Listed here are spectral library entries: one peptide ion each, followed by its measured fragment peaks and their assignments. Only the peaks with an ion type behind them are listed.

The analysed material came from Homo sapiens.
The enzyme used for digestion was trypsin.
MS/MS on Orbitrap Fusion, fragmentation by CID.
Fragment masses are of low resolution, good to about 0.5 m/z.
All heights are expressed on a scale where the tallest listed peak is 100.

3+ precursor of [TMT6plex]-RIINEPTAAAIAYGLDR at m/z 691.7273
563.2	44	b8 2+
598.7	59	b9 2+
623.3	23	y5
634.2	100	b10 2+
665.4	12	y13-H2O 2+
726.2	37	b4 or b12 2+
807.4	69	y7 or b13 2+
878.2	19	y8
949.3	14	y9
950.4	31	b16 2+
Reliability: 98%